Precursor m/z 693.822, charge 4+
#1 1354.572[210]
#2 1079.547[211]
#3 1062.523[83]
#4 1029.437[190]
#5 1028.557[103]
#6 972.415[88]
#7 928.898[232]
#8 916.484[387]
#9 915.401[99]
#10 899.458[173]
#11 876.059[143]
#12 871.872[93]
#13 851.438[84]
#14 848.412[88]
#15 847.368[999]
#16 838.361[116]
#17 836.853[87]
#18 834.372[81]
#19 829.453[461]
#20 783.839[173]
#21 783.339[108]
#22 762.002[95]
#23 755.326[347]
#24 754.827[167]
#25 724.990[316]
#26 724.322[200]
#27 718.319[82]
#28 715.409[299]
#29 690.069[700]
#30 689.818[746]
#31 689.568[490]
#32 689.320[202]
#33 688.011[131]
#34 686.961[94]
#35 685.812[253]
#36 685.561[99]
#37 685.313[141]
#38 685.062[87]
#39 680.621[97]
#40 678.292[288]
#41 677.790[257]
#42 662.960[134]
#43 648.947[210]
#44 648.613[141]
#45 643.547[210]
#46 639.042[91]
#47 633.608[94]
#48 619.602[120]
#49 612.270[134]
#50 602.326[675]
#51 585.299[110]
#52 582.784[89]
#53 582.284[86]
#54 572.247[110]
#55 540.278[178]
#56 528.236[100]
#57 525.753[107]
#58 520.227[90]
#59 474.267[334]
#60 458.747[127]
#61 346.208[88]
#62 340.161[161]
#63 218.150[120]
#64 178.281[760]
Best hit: SPHTEIYEHEMPGGQYSNLQQQAK
Reliability: high, 99%
Elemental formula: C119H178N34O41S; Matched intensity: 69%; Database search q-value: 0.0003; Species: Bacillus subtilis; Measured neutral mass: 2771.259 Da
What each peak is: y(2)+ 218.150, internal-PGGQ 340.161, y(3)+ 346.208, y(8)++ 458.747, y(4)+ 474.267, y(9)++ 540.278, y(5)-NH3+ 585.299, y(5)+ 602.326, b(10)++ 612.270, b(16)+++ 619.602, b(17)+++ 648.613, b(17)+++ M+1 648.947, b(11)++ 677.790, b(11)++ M+1 678.292, precursor-H2O++++ 689.320, precursor-NH3++++ 689.568, precursor-NH3++++ M+1 689.818, precursor-NH3++++ M+2 690.069, y(6)+ 715.409, b(19)+++ 724.322, b(13)++ 754.827, b(14)++ 783.339, b(14)++ M+1 783.839, y(7)+ 829.453, b(15)-H2O++ 838.361, b(15)++ 847.368, b(23)+++ 876.059, y(8)-NH3+ 899.458, y(8)+ 916.484, b(16)++ 928.898, b(17)++ 972.415, b(18)++ 1029.437, y(9)-NH3+ 1062.523, y(9)+ 1079.547, b(11)+ 1354.572

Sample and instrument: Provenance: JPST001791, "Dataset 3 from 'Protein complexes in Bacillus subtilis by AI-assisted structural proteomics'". Derived from Bacillus subtilis subsp. subtilis str. 168. Experimental condition: strain: 168; material: cells, soluble proteome; treatment: in-cell crosslinking with DSSO; extract: crosslinked peptides enriched by cation exchange and size exclusion chromatography. Digestion was done with trypsin. Data were collected on Orbitrap Fusion Lumos.